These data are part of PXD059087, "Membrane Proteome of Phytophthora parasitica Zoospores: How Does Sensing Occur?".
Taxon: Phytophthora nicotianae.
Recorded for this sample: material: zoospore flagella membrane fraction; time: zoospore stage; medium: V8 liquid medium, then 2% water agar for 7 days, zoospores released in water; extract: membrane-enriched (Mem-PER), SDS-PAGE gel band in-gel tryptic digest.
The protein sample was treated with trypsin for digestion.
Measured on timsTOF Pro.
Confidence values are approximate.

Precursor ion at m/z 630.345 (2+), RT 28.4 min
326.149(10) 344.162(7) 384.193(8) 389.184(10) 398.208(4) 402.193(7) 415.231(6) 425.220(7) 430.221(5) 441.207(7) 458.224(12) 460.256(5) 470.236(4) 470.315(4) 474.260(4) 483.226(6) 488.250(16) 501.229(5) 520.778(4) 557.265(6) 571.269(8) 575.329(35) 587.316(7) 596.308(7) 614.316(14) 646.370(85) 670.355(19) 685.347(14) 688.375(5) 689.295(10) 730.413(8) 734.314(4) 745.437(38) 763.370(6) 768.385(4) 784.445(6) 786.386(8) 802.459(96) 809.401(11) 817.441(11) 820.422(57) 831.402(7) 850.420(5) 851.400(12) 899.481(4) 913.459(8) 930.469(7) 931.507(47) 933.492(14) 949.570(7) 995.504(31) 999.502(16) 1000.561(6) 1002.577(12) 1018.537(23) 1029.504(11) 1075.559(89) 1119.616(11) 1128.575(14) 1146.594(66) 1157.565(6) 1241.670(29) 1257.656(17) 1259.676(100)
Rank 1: IAGSEGVATLWR 0.99
Calculated monoisotopic mass: 1258.6670 Da
Explained intensity: 58%
Backbone bonds with an ion: 10 of 11
Protein match: Mitochondrial 2-oxoglutarate/malate carrier protein (AM587_10006190, W2P8J1)
Location: 164-175
Observed mass: 1258.675 Da
Identified fragments:
326.149(10)[unassigned] 344.162(7)[unassigned] 384.193(8)[unassigned] 389.184(10)[unassigned] 398.208(4)[unassigned] 402.193(7)[unassigned] 415.231(6)[unassigned] 425.220(7)[unassigned] 430.221(5)[unassigned] 441.207(7)[unassigned] 458.224(12)[b_5] 460.256(5)[unassigned] 470.236(4)[unassigned] 470.315(4)[unassigned] 474.260(4)[unassigned] 483.226(6)[unassigned] 488.250(16)[unassigned] 501.229(5)[unassigned] 520.778(4)[unassigned] 557.265(6)[unassigned] 571.269(8)[unassigned] 575.329(35)[y_4] 587.316(7)[unassigned] 596.308(7)[b_7-H2O] 614.316(14)[b_7] 646.370(85)[y_5] 670.355(19)[unassigned] 685.347(14)[b_8] 688.375(5)[unassigned] 689.295(10)[unassigned] 730.413(8)[unassigned] 734.314(4)[unassigned] 745.437(38)[y_6] 763.370(6)[unassigned] 768.385(4)[b_9-H2O] 784.445(6)[y_7-H2O] 786.386(8)[b_9] 802.459(96)[y_7] 809.401(11)[unassigned] 817.441(11)[unassigned] 820.422(57)[unassigned] 831.402(7)[unassigned] 850.420(5)[unassigned] 851.400(12)[unassigned] 899.481(4)[b_10] 913.459(8)[unassigned] 930.469(7)[unassigned] 931.507(47)[y_8] 933.492(14)[unassigned] 949.570(7)[unassigned] 995.504(31)[unassigned] 999.502(16)[unassigned] 1000.561(6)[unassigned] 1002.577(12)[unassigned] 1018.537(23)[y_9] 1029.504(11)[unassigned] 1075.559(89)[y_10] 1119.616(11)[unassigned] 1128.575(14)[y_11-H2O] 1146.594(66)[y_11] 1157.565(6)[unassigned] 1241.670(29)[unassigned] 1257.656(17)[unassigned] 1259.676(100)[precursor]